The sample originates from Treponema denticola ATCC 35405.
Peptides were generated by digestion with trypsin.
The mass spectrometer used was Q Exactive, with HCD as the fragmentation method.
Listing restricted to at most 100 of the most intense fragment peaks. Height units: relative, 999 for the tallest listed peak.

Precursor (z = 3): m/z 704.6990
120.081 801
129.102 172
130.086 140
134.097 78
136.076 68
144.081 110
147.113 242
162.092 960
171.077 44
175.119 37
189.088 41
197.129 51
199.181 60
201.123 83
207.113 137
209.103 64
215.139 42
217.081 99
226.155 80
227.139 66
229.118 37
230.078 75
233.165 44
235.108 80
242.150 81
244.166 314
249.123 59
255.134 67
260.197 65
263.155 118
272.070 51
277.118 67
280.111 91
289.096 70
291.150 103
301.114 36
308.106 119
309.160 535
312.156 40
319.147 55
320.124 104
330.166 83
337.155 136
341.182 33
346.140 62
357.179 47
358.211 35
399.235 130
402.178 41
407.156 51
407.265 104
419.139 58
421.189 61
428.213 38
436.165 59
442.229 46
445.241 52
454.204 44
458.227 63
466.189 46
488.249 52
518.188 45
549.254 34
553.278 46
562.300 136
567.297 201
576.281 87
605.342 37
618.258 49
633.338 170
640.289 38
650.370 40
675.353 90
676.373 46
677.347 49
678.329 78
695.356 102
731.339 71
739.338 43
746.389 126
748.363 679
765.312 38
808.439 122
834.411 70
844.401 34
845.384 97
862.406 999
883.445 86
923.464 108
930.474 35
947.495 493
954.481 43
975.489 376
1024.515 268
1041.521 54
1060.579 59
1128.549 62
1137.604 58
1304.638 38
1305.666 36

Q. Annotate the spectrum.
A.
ion	m/z
y1 +K	147.11
y2 +I	260.20
y3 +F	407.27
y4 +C[+57.0215]	567.30
y5 +Q	695.36
y6 +I	808.44
y7 +D	923.46
y8 +T	1024.52
y9 +I	1137.60
b3 +RIE	399.24
b4 +Y	562.30
b5 +A	633.34
b6 +D	748.36
b7 +N	862.41
b8 +L	975.49
b8++	488.25
b11 +ITD	1304.64
y1-H2O	129.10
y1-NH3	130.09
y5-NH3	678.33
b6-NH3	731.34
b7-H2O	844.40
b7-NH3	845.38
a5	605.34
a7	834.41
a8	947.50
int TD-CO	189.09
int IT-H2O	197.13
int DI-CO	201.12
int YA-CO	207.11
int IT	215.14
int TD	217.08
int DI	229.12
int DN	230.08
int YA	235.11
int IQ	242.15
int C[+57.0215]F-CO	280.11
int QC[+57.0215]	289.10
int ADN	301.11
int C[+57.0215]F	308.11
int ITD-H2O	312.16
int ITD	330.17
int DIQ	357.18
int IQC[+57.0215]	402.18
int C[+57.0215]FI	421.19
int QC[+57.0215]F	436.17
int TDIQ	458.23
int IQC[+57.0215]F	549.25
Imm-F	120.08
Imm-Y	136.08

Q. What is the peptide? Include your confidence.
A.
- RIEYADNLITDIQC[+57.0215]FIK (confidence 0.99)

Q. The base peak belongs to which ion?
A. Assignment for m/z 862.406: b7, i.e. the first 7 residues (RIEYADN), charge 1+.